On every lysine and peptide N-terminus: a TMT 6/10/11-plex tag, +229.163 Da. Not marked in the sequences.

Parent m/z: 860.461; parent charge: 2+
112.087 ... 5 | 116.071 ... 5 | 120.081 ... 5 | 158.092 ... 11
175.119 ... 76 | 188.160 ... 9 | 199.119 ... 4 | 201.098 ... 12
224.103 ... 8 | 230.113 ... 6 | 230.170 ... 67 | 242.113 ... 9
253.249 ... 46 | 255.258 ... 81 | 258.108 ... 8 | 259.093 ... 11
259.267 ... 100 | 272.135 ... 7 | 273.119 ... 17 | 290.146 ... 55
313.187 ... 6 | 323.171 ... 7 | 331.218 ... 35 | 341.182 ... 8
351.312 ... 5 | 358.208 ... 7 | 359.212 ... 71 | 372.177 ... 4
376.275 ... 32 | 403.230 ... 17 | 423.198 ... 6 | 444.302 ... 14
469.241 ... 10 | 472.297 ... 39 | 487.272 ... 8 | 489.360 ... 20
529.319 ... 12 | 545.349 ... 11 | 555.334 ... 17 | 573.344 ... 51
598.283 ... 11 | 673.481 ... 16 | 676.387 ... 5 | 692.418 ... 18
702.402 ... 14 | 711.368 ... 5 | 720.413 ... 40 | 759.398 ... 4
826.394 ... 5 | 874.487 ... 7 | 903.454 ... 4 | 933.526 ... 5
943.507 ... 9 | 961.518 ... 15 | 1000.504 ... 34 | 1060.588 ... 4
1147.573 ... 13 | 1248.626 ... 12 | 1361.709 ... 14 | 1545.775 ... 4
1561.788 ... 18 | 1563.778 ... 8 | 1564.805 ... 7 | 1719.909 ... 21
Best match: EITSIWQTDELR, 90%
Explained intensity: 38%
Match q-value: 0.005
Measured neutral mass: 1718.907 Da
Labelled peaks:
  175.119 y1 +R
  1147.573 y9
  1248.626 y10 +T
  1361.709 y11 +I
  359.212 b1 +E
  472.297 b2 +I
  573.344 b3 +T
  158.092 y1-NH3
  555.334 b3-H2O
  331.218 a1
  444.302 a2
  545.349 a3
  1719.909 precursor
  112.087 imm R-NH3
  230.170 tag ion

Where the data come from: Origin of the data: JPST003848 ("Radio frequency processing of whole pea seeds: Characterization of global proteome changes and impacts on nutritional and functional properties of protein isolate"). Derived from Lathyrus oleraceus subsp. oleraceus. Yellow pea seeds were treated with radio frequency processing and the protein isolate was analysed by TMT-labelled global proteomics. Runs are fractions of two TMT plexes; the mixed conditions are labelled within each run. The sample: material: seed protein isolate. Digested with trypsin. Spectra from Q Exactive.